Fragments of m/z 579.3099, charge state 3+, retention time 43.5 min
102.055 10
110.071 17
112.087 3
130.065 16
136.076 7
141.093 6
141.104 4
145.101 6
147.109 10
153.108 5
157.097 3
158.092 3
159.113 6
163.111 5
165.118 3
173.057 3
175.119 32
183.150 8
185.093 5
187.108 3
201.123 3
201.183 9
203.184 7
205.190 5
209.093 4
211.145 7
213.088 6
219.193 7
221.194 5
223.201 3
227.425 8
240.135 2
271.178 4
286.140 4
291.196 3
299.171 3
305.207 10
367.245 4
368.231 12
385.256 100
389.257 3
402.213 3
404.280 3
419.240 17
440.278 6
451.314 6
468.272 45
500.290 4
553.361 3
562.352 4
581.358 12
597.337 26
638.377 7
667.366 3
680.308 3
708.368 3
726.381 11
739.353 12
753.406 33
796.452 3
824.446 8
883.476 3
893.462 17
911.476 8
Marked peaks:
102.055: immonium E
112.087: immonium R-NH3
136.076: immonium Y
158.092: y1-NH3
159.113: internal-SV-CO
173.057: internal-GD
175.119: y1
183.150: internal-PL-CO
185.093: internal-PD-CO
187.108: internal-SV
211.145: internal-PL
213.088: internal-PD
271.178: y2-NH3
286.140: internal-LGD
299.171: y5++
367.245: y3-H2O
368.231: y3-NH3
385.256: y3
440.278: a1
468.272: b1
500.290: y4
553.361: a2
581.358: b2
597.337: y5
638.377: b3
708.368: y6-H2O
726.381: y6
753.406: b4
796.452: a5
824.446: b5
893.462: b6-H2O
911.476: b6
ID: (itraq8)-YLGDASVEPDPLR
Assignment confidence: 99%
Other contenders: nothing close
Modifications: an iTRAQ 8-plex tag on the N-terminus; Neutral mass: 1734.908 Da; Residues the ladder does not order: P11-L12

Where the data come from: Sample: Capra hircus. Recorded for this sample: strain: Anhui white goat; material: ovary; itraq mix: prepubertal and pubertal ovaries. The proteins had been digested by trypsin. MS/MS acquired on Q Exactive HF.